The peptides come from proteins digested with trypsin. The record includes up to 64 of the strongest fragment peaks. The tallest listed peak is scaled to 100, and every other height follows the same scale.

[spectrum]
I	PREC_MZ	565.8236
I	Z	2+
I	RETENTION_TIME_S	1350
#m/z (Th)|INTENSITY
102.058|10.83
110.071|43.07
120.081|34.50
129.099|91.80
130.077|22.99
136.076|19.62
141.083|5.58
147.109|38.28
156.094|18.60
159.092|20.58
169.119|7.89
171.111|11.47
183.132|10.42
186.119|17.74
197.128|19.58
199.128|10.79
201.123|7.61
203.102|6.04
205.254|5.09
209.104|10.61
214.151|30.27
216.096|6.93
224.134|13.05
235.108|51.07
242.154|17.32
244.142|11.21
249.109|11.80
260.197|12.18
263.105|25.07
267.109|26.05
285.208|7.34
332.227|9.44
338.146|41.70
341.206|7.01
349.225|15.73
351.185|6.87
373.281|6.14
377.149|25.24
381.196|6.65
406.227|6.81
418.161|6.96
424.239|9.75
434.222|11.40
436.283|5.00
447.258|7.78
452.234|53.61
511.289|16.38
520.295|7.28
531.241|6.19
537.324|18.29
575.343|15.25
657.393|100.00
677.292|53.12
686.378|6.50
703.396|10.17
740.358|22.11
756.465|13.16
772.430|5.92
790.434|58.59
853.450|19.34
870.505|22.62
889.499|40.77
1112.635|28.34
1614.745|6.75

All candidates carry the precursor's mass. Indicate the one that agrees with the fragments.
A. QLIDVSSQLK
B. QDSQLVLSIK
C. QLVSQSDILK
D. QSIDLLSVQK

Answer C: QLVSQSDILK.

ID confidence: 0.99
Fragment ions: a2 214.15, b2 242.15, y2 260.20, y3 373.28, y5 575.34, y6-NH3 686.38, y6 703.40, b7-H2O 740.36, y7-H2O 772.43, y7 790.43, b8-H2O 853.45, y8 889.50